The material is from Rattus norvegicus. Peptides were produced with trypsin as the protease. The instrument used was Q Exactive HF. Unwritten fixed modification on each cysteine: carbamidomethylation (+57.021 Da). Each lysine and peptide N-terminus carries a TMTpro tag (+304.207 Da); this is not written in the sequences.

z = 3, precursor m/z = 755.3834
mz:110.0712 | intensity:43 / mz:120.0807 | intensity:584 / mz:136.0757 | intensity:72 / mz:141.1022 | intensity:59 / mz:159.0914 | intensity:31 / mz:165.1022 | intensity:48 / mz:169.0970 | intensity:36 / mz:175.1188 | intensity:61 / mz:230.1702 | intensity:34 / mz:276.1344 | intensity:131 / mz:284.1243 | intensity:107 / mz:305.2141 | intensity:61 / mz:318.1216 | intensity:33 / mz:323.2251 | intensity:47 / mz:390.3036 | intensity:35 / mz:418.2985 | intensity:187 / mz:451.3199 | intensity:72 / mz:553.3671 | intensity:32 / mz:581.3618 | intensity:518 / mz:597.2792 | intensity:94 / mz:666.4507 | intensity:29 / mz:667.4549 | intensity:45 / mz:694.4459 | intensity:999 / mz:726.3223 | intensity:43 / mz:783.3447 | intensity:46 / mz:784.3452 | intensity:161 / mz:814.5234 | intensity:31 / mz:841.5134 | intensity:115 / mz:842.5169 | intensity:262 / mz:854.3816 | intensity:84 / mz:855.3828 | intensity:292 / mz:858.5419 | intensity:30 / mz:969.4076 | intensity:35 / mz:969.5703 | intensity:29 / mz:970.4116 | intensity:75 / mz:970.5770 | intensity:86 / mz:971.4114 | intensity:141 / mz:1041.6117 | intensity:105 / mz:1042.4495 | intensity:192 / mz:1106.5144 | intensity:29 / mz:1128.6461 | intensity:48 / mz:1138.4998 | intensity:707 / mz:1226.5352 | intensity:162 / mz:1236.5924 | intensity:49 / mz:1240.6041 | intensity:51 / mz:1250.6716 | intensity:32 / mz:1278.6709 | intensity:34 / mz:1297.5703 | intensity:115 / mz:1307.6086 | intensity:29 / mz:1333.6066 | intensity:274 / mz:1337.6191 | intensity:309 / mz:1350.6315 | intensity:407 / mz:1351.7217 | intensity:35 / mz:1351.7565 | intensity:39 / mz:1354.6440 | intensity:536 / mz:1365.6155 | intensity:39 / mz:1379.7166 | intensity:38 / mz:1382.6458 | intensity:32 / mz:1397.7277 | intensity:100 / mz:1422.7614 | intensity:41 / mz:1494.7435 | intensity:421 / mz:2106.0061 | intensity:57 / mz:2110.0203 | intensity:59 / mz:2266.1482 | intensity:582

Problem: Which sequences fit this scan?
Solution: LYIFQASPADAGEYVCR 99%

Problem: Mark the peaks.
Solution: imm F = 120.0807, imm Y = 136.0757, y(1) = 175.1188, int PAD = 284.1243, whole tag = 305.2141, y(2)-NH3 = 318.1216, a(1) = 390.3036, b(1) = 418.2985, a(2) = 553.3671, b(2) = 581.3618, y(4) = 597.2792, a(3) = 666.4507, b(3) = 694.4459, y(5) = 726.3223, y(6) = 783.3447, b(4) = 841.5134, y(7) = 854.3816, y(8) = 969.4076, b(5) = 969.5703

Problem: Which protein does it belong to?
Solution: Heparan sulfate proteoglycan 2 (Hspg2, F1LTJ5), residues 2312 to 2328.

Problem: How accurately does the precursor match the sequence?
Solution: Computed m/z 755.3829, giving +0.7 ppm error.

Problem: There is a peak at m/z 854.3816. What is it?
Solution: For m/z 854.3816, the assignment is y(7): the last 7 residues (AGEYVCR), charge 1+.